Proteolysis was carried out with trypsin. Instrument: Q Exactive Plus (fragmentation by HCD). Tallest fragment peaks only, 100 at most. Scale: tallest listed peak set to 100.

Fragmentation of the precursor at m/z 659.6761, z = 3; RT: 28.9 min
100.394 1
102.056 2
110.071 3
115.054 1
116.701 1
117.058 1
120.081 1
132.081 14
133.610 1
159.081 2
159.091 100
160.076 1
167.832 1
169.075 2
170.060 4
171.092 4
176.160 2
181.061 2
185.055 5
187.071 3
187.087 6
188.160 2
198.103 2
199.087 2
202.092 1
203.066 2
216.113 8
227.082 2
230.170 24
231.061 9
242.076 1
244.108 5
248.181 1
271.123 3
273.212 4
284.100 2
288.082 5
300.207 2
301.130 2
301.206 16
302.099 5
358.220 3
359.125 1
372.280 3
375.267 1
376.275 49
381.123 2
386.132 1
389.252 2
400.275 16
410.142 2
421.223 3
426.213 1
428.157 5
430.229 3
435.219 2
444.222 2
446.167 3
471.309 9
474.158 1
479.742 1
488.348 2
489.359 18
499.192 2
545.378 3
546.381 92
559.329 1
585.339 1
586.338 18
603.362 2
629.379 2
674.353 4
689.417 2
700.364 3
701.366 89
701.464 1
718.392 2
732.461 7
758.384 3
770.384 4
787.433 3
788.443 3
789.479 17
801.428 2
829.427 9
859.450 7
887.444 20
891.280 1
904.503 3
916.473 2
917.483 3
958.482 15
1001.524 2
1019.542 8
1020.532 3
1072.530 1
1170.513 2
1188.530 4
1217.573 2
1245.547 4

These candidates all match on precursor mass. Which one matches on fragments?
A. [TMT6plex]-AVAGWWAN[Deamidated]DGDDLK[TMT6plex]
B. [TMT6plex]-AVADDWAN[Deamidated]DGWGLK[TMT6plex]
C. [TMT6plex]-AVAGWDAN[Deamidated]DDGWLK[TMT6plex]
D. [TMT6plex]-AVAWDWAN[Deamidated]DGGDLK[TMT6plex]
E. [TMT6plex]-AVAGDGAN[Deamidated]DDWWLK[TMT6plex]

Best fit: B
A count of matched b and y ions gives 5 for A, 16 for B, 8 for C, 6 for D and 5 for E.

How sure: 98%
Interpreted peaks: 159.091 Imm-W, 187.071 int. AD, 203.066 int. DD-CO, 216.113 int. GW-CO, 230.170 tag ion, 231.061 int. DD, 244.108 int. GW, 273.212 a1, 288.082 int. N[Deamidated]DG, 301.130 int. GWG, 301.206 b1, 302.099 int. ADD, 358.220 y4-NH3(2+), 372.280 a2, 376.275 y1, 400.275 b2, 471.309 b3, 474.158 int. N[Deamidated]DGW, 489.359 y2, 546.381 y3, 586.338 b4, 701.366 b5, 732.461 y4, 789.479 y5, 859.450 a6, 887.444 b6, 904.503 y6, 958.482 b7, 1001.524 y7-H2O, 1019.542 y7, 1188.530 b9, 1245.547 b10